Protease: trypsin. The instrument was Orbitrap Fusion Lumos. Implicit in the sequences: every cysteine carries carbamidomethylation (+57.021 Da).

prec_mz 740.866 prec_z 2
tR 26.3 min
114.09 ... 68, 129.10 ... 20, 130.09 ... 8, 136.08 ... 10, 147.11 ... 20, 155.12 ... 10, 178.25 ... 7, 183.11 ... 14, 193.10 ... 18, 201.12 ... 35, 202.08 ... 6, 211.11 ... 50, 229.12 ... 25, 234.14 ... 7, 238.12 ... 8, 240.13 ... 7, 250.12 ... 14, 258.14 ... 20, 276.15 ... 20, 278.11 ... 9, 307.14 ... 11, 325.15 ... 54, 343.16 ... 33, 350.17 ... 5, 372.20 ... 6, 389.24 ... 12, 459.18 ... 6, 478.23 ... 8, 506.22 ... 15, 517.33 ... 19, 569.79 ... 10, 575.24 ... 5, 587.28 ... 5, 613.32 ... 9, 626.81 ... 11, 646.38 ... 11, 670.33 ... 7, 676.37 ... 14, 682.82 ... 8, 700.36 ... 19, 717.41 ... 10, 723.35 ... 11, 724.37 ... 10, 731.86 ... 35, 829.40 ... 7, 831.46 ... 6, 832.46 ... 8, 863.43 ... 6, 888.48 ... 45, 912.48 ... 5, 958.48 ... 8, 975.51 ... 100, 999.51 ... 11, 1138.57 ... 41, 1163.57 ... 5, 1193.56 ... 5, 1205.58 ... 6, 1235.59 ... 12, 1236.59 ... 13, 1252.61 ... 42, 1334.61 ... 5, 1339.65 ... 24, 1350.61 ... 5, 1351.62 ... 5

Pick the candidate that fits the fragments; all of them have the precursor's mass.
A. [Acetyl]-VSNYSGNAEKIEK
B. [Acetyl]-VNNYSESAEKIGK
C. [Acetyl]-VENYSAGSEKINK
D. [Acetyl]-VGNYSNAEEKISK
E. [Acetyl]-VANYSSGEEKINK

Candidate A, [Acetyl]-VSNYSGNAEKIEK.

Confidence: good, 85%
Marked peaks: y1+ (147.11); y2+ (276.15); y3+ (389.24); y4+ (517.33); y5+ (646.38); y6+ (717.41); y7+ (831.46); y8+ (888.48); y9+ (975.51); y10+ (1138.57); y10++ (569.79); y11+ (1252.61); y11++ (626.81); y12+ (1339.65); y12++ (670.33); b2+ (229.12); b3+ (343.16); b4+ (506.22); b11+ (1205.58); b12+ (1334.61); y1-H2O+ (129.10); y1-NH3+ (130.09); y2-H2O+ (258.14); y9-NH3+ (958.48); y11-NH3+ (1235.59); b2-H2O+ (211.11); b3-H2O+ (325.15); b5-H2O+ (575.24); a1+ (114.09); a2+ (201.12); a4+ (478.23); precursor-H2O++ (731.86); internal SN (202.08); internal NY-CO (250.12); internal NY (278.11); imm Y (136.08); y11-NH3+ M+1 (1236.59)